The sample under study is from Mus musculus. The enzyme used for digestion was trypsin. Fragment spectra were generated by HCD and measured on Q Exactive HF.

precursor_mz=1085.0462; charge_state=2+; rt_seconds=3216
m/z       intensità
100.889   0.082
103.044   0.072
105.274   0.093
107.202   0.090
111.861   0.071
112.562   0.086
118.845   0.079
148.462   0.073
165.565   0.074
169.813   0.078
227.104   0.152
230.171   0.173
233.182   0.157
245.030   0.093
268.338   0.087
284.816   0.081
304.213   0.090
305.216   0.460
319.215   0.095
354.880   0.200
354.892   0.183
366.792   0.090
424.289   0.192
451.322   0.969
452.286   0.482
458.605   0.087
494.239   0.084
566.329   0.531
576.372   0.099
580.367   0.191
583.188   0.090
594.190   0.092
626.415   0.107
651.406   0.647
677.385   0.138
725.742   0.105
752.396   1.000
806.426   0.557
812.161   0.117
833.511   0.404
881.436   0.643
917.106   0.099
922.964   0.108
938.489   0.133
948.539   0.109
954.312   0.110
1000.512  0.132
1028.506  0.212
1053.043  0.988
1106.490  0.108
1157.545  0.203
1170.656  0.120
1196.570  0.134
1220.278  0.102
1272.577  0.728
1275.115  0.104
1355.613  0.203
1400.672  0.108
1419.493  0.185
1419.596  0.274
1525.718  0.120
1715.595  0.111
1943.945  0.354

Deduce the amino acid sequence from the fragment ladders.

For precursor m/z 1085.0462 and charge 2+: neutral mass 2168.078 Da.

y series read C-terminus first; origin at water plus a proton (19.018):
y1 451.322: +432.304 = K(+304.21)
y2 580.367: +129.045 = E
y3 651.406: +71.039 = A
How far from the last y ion to MH+? 1517.68 = a stretch of undetermined residues

b series, read from the N-terminus, beginning at a proton (1.007):
b1 452.286: +451.279 = F with the terminal +304.21
b2 566.329: +114.043 = N
b ion 752.396: +186.067 = a gap (could be W, or A + D, or E + G, in either order)
b ion 881.436: +129.040 = E
b ion 1028.506: +147.070 = F
b ion 1157.545: +129.039 = E
b ion 1272.577: +115.032 = D

Between the cleavages of b 1272.577 and y 651.406, by the precursor mass: 246.11 = a gap (could be M(+15.99) + V, in either order)

The steps fix (tmtpro)-FN[gap 186.067]EFED[gap 246.11]AEK(tmtpro), where a mass stands for residues that they leave open.

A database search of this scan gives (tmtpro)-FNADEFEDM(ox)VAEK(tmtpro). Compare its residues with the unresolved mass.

186.067 = AD (calculated 186.064)
246.11 = M(ox)V (calculated 246.104)
Calculated mass 2168.059 Da; observed 2168.078 Da.

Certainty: high
Matched peaks:
| m/z | ion |
|---|---|
| 305.216 | tag ion |
| 424.289 | a1 |
| 451.322 | y1 |
| 452.286 | b1 |
| 566.329 | b2 |
| 580.367 | y2 |
| 651.406 | y3 |
| 752.396 | b4 |
| 833.511 | y5-CH4SO |
| 881.436 | b5 |
| 948.539 | y6-CH4SO |
| 1000.512 | a6 |
| 1028.506 | b6 |
| 1053.043 | precursor-CH4SO^2+ |
| 1157.545 | b7 |
| 1272.577 | b8 |
| 1355.613 | b9-CH4SO |
| 1400.672 | y9-NH3 |
| 1525.718 | b11-CH4SO |